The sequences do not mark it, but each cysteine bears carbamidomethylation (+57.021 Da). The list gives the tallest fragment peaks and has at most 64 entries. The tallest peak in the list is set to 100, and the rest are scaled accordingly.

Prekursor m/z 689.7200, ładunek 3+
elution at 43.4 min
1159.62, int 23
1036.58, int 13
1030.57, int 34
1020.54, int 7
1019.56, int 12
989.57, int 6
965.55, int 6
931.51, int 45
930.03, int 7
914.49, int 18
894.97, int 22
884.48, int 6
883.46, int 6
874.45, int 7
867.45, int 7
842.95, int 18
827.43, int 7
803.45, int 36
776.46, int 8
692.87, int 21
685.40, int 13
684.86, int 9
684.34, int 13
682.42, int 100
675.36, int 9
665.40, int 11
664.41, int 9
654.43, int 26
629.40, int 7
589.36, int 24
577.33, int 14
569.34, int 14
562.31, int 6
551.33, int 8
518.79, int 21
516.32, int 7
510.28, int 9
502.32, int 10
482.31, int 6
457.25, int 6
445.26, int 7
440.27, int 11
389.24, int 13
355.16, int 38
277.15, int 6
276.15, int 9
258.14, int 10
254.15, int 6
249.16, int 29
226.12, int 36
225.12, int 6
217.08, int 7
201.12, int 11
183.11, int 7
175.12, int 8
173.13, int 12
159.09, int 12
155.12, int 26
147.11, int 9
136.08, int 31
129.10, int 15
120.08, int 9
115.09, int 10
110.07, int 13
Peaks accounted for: 147.11 [y1 +K] | 276.15 [y2 +E] | 389.24 [y3 +L] | 502.32 [y4 +L] | 589.36 [y5 +S] | 803.45 [y7 +DV] | 931.51 [y8 +Q] | 1030.57 [y9 +V] | 1159.62 [y10 +E] | 692.87 [y12^2+ +PQ] | 129.10 [y1-H2O] | 258.14 [y2-H2O] | 914.49 [y8-NH3] | 457.25 [y8-H2O^2+] | 277.15 [b5-NH3^2+] | 1019.56 [b9-H2O] | 1020.54 [b9-NH3] | 510.28 [b9-H2O^2+] | 355.16 [internal-PQE]
Candidates:
1) (ac)-QKIASLPQEVQDVSLLEK, 90%
PTMs: acetylation on the N-terminus | Matched intensity: 36% | Bond coverage: 10 of 17 | Protein's organism: Homo sapiens | Stretches of unproven order: Q1-L6, P7-Q8, D12-V13

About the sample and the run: The analysed material came from Homo sapiens. Cleaved with trypsin. Spectra were acquired by HCD fragmentation.